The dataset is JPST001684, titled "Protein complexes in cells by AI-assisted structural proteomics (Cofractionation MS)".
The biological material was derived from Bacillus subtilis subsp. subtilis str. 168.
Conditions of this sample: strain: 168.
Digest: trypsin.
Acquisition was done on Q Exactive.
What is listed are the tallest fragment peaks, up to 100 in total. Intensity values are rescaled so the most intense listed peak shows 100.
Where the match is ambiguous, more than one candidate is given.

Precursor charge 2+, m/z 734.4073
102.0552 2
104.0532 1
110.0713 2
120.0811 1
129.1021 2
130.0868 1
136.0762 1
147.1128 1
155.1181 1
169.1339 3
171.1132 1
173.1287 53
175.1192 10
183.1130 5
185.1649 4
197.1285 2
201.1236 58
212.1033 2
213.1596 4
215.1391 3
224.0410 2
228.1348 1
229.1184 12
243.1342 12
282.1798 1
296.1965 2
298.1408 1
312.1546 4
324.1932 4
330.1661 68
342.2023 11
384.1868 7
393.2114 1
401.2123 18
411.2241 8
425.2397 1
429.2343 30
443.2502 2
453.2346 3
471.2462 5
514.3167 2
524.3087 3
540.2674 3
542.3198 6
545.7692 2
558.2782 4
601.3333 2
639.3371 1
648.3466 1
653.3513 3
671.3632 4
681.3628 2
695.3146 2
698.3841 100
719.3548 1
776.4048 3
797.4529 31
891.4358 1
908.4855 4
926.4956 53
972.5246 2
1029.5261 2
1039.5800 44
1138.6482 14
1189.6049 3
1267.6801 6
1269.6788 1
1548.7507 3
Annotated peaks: 175.1192 [y1 +R]; 401.2123 [y3 +PE]; 601.3333 [y5 +SI]; 698.3841 [y6 +P]; 797.4529 [y7 +V]; 926.4956 [y8 +E]; 1039.5800 [y9 +I]; 1138.6482 [y10 +V]; 1267.6801 [y11 +E]; 201.1236 [b2 +SI]; 330.1661 [b3 +E]; 429.2343 [b4 +V]; 542.3198 [b5 +I]; 671.3632 [b6 +E]; 384.1868 [y3-NH3]; 681.3628 [y6-NH3]; 908.4855 [y8-H2O]; 183.1130 [b2-H2O]; 312.1546 [b3-H2O]; 411.2241 [b4-H2O]; 524.3087 [b5-H2O]; 653.3513 [b6-H2O]; 173.1287 [a2]; 169.1339 [internal VP-CO]; 185.1649 [internal VI-CO]; 197.1285 [internal VP]; 213.1596 [internal VI]; 215.1391 [internal IE-CO]; 229.1184 [internal EV]; 243.1342 [internal IE]; 324.1932 [internal IEV-H2O]; 342.2023 [internal IEV]; 471.2462 [internal EVIE]; 102.0552 [imm E]
Sequence: SIEVIEVPSIPER (99%)
PTMs: none
Formula: C65H110N16O22
Calculated monoisotopic mass: 1466.7981 Da
Mass error: +1.4 ppm
Intensity explained: 91%
Bond coverage: 9 of 12
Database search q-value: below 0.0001
Species: Bacillus subtilis
Precursor neutral mass: 1466.800 Da